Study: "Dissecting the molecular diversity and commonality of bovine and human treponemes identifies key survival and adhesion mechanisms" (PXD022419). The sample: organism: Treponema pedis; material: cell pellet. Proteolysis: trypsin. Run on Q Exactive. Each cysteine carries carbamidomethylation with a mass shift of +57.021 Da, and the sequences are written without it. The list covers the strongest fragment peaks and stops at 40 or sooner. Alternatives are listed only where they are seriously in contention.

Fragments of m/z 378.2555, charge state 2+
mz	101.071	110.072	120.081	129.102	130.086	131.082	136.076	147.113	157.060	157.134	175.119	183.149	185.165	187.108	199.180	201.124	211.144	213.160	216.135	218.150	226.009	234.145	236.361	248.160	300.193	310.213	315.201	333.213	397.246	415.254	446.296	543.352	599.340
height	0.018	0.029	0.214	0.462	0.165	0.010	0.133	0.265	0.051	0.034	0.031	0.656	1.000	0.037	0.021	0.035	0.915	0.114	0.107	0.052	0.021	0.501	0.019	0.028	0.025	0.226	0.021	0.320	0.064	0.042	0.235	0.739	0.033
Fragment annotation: [(185.165, "a_2"), (211.144, "int(PL)"), (543.352, "y_5"), (183.149, "int(PL-CO)"), (234.145, "y_2"), (129.102, "y_1-H2O"), (333.213, "y_3"), (147.113, "y_1"), (446.296, "y_4"), (310.213, "b_3"), (130.086, "y_1-NH3"), (213.160, "b_2"), (216.135, "y_2-H2O"), (397.246, "int(PLVS)"), (187.108, "int(VS)"), (300.193, "int(LVS)"), (315.201, "y_3-H2O")]
Call: LVPLVSK 0.99
Mods: none | Monoisotopic mass: 754.4953 Da | Error: +1.5 ppm | Explained intensity: 88% | Bonds covered: 5 of 6 | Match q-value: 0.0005 | Protein match: N-acetyltransferase domain-containing protein (TPE_2317, S6A4U5) | Position in protein: 190-196 | Measured neutral mass: 754.496 Da | Residues whose order the peaks leave open: L1-V2